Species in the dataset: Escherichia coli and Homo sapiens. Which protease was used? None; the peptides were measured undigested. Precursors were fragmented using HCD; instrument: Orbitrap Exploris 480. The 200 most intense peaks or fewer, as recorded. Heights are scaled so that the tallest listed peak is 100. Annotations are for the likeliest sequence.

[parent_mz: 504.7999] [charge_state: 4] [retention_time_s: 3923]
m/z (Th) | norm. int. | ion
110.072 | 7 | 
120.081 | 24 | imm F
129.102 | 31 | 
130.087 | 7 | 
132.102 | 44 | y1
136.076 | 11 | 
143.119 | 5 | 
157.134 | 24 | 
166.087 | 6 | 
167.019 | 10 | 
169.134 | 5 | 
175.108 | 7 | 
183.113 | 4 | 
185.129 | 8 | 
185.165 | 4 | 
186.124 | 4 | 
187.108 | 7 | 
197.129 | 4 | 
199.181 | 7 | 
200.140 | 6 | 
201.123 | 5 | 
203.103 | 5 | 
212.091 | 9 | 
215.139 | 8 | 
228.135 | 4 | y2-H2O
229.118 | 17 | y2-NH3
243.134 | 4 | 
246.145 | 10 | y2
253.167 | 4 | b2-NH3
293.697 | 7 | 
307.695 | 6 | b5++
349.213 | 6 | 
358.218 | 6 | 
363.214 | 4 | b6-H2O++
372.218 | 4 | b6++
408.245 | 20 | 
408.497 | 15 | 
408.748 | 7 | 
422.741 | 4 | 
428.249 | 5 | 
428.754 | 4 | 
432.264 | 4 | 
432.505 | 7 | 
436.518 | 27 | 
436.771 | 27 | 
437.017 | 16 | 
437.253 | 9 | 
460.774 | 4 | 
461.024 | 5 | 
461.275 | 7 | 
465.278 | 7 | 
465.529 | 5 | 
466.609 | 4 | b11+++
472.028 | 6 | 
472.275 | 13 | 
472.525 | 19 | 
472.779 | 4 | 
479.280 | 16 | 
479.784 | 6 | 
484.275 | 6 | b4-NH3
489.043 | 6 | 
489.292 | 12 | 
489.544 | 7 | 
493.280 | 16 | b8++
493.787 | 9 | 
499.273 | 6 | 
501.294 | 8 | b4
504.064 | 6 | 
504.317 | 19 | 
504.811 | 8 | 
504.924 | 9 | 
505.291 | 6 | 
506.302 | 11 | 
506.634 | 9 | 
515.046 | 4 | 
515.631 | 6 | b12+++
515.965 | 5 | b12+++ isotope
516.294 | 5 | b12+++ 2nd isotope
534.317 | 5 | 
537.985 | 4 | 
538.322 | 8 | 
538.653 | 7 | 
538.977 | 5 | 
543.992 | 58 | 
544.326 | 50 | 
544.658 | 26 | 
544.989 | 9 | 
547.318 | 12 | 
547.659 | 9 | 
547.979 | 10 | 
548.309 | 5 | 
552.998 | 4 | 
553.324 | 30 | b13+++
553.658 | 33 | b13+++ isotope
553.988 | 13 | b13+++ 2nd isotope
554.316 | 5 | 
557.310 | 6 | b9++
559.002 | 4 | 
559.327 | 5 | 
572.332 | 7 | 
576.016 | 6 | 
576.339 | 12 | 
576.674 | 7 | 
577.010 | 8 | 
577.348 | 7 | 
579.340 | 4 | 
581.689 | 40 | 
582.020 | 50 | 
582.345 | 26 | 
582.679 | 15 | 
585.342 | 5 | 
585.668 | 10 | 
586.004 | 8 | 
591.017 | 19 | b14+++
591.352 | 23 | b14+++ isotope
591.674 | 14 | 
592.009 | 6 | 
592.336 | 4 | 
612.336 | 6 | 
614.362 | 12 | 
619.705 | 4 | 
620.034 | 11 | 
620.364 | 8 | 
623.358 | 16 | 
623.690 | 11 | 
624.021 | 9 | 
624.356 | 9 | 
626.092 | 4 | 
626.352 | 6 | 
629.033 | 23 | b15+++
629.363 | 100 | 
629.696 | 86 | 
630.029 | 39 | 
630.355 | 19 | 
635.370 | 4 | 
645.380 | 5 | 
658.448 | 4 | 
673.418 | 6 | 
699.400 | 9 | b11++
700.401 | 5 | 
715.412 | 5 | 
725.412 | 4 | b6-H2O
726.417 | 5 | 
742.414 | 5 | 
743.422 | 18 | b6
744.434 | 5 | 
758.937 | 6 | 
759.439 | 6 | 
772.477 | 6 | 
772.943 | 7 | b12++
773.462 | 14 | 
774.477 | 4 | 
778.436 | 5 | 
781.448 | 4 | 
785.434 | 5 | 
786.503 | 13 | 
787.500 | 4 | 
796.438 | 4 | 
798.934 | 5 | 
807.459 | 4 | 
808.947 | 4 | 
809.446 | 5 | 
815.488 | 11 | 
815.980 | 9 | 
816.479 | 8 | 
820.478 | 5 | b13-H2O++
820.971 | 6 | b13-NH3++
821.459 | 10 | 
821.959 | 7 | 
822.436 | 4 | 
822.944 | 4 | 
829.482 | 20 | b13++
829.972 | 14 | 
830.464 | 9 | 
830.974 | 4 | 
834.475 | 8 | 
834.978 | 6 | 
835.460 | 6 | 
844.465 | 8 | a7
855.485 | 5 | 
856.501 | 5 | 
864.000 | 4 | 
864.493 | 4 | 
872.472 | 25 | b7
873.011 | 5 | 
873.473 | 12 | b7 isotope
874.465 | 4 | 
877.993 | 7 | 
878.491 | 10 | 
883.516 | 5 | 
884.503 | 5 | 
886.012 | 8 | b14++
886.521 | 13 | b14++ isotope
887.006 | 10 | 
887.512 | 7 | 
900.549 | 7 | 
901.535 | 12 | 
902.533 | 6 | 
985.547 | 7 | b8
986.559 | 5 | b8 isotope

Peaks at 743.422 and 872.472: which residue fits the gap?
Taking the difference yields 129.050, in agreement with glutamate (E), residue mass 129.043.

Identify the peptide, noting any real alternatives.
- LRKCLEELQKRFILNL (firm, 99%)

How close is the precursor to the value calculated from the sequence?
Theoretical m/z = 504.8001, thus error = -0.4 ppm.

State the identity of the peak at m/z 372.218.
The annotation at m/z 372.218 is b6++, which stands for the first 6 residues (LRKCLE), charge 2+.

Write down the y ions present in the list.
y1 and y2.

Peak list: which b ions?
b4, b5, b6, b7, b8, b9, b11, b12, b13, b14 and b15.